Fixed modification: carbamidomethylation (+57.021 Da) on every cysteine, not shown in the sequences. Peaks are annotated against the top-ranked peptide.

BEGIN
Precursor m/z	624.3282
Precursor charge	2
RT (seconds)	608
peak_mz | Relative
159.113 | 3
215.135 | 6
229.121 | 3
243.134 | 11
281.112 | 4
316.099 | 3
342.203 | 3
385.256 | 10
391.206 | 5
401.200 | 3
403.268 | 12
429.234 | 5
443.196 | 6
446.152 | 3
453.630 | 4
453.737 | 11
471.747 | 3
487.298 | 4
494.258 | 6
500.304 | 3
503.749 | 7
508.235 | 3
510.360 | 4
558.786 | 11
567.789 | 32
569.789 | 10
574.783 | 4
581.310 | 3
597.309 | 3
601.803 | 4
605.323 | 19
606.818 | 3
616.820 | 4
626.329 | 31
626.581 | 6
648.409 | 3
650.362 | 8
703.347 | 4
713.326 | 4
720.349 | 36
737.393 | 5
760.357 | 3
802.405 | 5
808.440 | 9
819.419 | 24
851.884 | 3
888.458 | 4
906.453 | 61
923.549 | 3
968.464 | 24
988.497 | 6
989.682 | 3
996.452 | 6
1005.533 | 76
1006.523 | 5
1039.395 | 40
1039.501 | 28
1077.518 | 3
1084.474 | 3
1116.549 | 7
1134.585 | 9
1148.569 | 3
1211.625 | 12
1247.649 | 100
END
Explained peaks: 403.268 -> y3, 605.323 -> y5, 720.349 -> y6, 819.419 -> y7, 906.453 -> y8, 453.737 -> y8++, 1005.533 -> y9, 1134.585 -> y10, 567.789 -> y10++, 243.134 -> b2, 342.203 -> b3, 429.234 -> b4, 385.256 -> y3-H2O, 802.405 -> y7-NH3, 888.458 -> y8-H2O, 988.497 -> y9-NH3, 494.258 -> y9-H2O++, 1116.549 -> y10-H2O, 558.786 -> y10-H2O++, 215.135 -> a2, 1247.649 -> parent, 446.152 -> int(DSDQ)
Match: LEVSVDSDQKK
Posterior probability: 99%
Elemental formula: C52H90N14O21
Bond coverage: 7 of 10
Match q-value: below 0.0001
Taxon: Homo sapiens
Residues whose order the peaks leave open: S7-D8, Q9-K11

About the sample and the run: Sample source (organism): Homo sapiens. Enzyme: trypsin. Data acquired on maXis.